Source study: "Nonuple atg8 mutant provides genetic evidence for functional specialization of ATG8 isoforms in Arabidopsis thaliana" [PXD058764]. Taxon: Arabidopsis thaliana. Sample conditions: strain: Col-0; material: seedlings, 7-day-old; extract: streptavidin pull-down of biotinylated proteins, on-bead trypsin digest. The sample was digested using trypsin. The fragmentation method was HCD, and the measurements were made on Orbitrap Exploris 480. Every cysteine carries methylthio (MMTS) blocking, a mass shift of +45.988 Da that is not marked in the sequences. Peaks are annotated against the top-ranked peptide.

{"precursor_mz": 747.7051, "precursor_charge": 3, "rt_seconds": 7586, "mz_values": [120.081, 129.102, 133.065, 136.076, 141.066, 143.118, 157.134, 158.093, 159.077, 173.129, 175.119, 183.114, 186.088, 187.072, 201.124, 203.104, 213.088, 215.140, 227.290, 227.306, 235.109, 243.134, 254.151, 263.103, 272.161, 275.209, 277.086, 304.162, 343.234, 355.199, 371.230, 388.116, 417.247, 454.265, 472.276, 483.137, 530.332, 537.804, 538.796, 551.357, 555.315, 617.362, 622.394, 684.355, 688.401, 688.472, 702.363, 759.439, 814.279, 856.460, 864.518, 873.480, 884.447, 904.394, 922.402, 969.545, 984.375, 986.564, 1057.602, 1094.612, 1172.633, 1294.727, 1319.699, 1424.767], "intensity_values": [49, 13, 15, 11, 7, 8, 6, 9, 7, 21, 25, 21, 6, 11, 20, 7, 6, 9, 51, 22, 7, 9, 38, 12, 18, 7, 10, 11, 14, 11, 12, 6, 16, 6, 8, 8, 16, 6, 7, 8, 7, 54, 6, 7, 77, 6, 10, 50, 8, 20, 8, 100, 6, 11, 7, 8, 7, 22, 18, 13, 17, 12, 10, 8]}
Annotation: 175.119 y1+, 304.162 y2+, 417.247 y3+, 530.332 y4+, 617.362 y5+, 688.401 y6+, 759.439 y7+, 873.480 y8+, 986.564 y9+, 1057.602 y10+, 1172.633 y11+, 1319.699 y12+, 201.124 b2+, 272.161 b3+, 371.230 b4+, 472.276 b5+, 702.363 b7+, 922.402 b9+, 158.093 y1-NH3+, 856.460 y8-NH3+, 969.545 y9-NH3+, 183.114 b2-H2O+, 254.151 b3-H2O+, 454.265 b5-H2O+, 555.315 b6-H2O+, 684.355 b7-H2O+, 904.394 b9-H2O+, 173.129 a2+, 343.234 a4+, 141.066 AS-H2O internal, 159.077 AS internal, 186.088 NA internal, 187.072 DA internal, 203.104 TT internal, 215.140 LE-CO internal, 235.109 FD-CO internal, 243.134 LE internal, 263.103 FD internal, 483.137 CAFD internal, 120.081 F immonium
Suggested sequence: VTAVTTECAFDALNAASLLER
Assignment confidence: probable, 90%
Modifications: only the fixed ones | Molecular formula: C95H157N25O33S2 | Calculated monoisotopic mass: 2240.0817 Da | Error: +5.2 ppm | Share of listed intensity explained: 75% | Backbone bonds with an ion: 17 of 20 | Neutral mass: 2240.093 Da | Residues whose order the peaks leave open: V1-T2, T6-E7, C8-A9